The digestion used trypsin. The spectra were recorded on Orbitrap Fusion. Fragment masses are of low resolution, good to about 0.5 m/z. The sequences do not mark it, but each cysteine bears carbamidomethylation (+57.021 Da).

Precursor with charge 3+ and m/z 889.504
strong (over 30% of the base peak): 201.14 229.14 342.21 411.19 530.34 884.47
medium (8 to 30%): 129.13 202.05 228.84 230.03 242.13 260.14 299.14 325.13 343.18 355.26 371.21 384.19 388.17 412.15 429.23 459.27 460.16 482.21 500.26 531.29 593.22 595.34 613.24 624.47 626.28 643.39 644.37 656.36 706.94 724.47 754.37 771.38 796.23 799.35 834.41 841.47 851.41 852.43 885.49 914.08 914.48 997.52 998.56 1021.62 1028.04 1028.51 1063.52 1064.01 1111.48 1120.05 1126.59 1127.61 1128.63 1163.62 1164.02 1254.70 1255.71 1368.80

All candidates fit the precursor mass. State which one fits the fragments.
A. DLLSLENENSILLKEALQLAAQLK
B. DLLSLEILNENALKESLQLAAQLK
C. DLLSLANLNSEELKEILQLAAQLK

Answer: C
The counts of b and y ions that match are 17 for A, 18 for B and 20 for C.

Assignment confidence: 99%
Fragment matches: 129.13 [y1-H2O], 201.14 [a2], 229.14 [b2], 242.13 [y2-H2O], 260.14 [y2], 342.21 [b3], 371.21 [y3-NH3], 388.17 [y3], 411.19 [b4-H2O], 429.23 [b4], 459.27 [y4], 530.34 [y5], 595.34 [b6-H2O], 613.24 [b6], 626.28 [y6-NH3], 643.39 [y6], 706.94 [b13 2+], 754.37 [y7-NH3], 771.38 [y7], 851.41 [y23 3+], 884.47 [y8], 885.49 [y8 M+1], 914.48 [y16 2+], 997.52 [y9], 998.56 [y9 M+1], 1028.04 [y18 2+], 1063.52 [y19 2+], 1120.05 [y20 2+], 1126.59 [y10], 1163.62 [y21 2+], 1254.70 [y11]